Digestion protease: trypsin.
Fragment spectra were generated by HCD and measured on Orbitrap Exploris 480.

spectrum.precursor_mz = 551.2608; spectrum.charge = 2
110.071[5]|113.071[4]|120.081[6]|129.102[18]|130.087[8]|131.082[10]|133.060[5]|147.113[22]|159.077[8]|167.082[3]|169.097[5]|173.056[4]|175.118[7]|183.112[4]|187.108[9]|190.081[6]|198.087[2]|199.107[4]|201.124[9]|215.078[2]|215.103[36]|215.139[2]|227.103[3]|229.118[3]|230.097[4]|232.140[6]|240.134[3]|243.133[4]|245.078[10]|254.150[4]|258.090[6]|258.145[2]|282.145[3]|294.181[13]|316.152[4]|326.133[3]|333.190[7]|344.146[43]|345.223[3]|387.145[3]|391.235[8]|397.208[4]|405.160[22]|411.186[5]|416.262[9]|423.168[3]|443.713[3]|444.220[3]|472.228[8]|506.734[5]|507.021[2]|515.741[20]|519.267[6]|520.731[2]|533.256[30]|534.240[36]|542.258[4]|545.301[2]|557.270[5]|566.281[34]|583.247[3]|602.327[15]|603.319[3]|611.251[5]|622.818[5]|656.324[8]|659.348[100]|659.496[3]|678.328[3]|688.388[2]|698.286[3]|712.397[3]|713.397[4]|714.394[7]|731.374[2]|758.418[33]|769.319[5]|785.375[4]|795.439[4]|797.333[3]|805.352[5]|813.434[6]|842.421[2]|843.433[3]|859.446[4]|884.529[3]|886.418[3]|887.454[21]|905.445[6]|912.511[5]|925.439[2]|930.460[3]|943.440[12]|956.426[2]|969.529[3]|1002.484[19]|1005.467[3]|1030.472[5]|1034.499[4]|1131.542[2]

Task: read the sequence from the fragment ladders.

The neutral mass calculated from the precursor m/z 551.2608 and charge 2+ is 1100.507 Da.

y series, reading in from the C-terminus, initial value water plus a proton (19.018):
y1 147.113: +128.095 = K
y2 333.190: +186.077 = W
y3 519.267: +186.077 = W
y4 656.324: +137.057 = H
y5 785.375: +129.051 = E
y6 886.418: +101.043 = T
y7 943.440: +57.022 = G
y8 1030.472: +87.032 = S
Gap between the last y ion and the whole peptide (MH+): 71.04 = A

b series (read from the N-terminus; start 1.007, a proton):
b2 159.077: +158.070 = a gap that could be A + S, or G + T
b(n) 583.247: +424.170 = a gap of unknown composition
b(n) 769.319: +186.072 = W
Step from the final b ion to the whole peptide (MH+ - H2O): 314.18 = a gap that could be K + W

Matched peptide: ASGTEHWWK. Calculated mass: 1100.504 Da.

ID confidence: 0.99
Peak labels: y(1) (147.113) | y(2) (333.190) | y(3) (519.267) | y(4) (656.324) | y(5) (785.375) | y(6) (886.418) | y(6)++ (443.713) | y(7) (943.440) | y(7)++ (472.228) | y(8) (1030.472) | y(8)++ (515.741) | b(2) (159.077) | b(6) (583.247) | b(7) (769.319) | y(1)-H2O (129.102) | y(1)-NH3 (130.087) | y(7)-H2O (925.439) | y(8)-H2O++ (506.734) | b(3)-H2O (198.087) | a(2) (131.082) | precursor-H2O++ (542.258) | H immonium (110.071)